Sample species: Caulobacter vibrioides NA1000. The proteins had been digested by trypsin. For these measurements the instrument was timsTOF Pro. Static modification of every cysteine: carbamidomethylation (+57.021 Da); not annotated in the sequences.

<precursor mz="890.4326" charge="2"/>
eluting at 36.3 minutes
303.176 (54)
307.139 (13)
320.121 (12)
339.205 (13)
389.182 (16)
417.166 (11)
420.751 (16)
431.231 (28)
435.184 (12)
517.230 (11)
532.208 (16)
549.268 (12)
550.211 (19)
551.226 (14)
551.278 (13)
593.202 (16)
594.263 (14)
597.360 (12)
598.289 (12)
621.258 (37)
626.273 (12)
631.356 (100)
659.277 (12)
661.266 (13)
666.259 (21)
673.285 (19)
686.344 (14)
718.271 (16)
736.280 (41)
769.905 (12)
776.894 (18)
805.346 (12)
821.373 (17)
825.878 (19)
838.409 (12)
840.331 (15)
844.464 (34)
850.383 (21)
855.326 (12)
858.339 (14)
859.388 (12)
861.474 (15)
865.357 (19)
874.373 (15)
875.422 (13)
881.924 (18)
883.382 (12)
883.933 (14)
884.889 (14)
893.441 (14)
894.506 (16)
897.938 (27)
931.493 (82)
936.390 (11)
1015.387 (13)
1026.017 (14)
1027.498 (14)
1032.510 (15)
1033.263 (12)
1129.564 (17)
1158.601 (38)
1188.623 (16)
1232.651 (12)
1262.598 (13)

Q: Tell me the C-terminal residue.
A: That is arginine (R).

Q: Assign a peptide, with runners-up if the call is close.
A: ADFTDADLSNVSLQGAR
Certainty: confident

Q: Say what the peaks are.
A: 631.356 is y6, 931.493 is y9, 303.176 is y3, 736.280 is b7, 621.258 is b6, 844.464 is y8, 431.231 is y4, 550.211 is b5, 881.924 is p-NH3++, 532.208 is b5-H2O, 718.271 is b7-H2O, 435.184 is b4, 936.390 is b9

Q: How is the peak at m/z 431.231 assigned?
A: Assignment for m/z 431.231: y4, i.e. the last 4 residues (QGAR), charge 1+.